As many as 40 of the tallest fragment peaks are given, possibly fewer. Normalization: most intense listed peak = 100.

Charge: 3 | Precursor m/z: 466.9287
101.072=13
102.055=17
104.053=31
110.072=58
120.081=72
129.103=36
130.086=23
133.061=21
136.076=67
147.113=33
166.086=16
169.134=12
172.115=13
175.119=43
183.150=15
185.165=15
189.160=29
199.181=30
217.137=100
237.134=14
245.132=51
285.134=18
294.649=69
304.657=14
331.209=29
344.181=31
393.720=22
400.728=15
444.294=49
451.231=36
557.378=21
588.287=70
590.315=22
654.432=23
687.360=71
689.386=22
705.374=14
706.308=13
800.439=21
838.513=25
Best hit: VM[Oxidation]EK[Carbamidomethyl]PSPLLVGR (prob. 45%) / [Carbamidomethyl]-VM[Oxidation]EKPSPLLVGR (prob. 25%) / VM[Oxidation]E[Carbamidomethyl]KPSPLLVGR (prob. 5%) / another sequence or form (prob. 25%)
Marked peaks (top candidate): 175.119: y1+; 331.209: y3+; 444.294: y4+; 557.378: y5+; 654.432: y6+; 838.513: y8+; 102.055: imm(E); 104.053: imm(M)

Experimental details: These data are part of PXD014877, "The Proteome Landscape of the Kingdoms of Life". The sample: organism: Gallus gallus; fraction: high-pH fraction 7. Protein cleavage by trypsin. The instrument in this experiment was Q Exactive; ions were fragmented by HCD.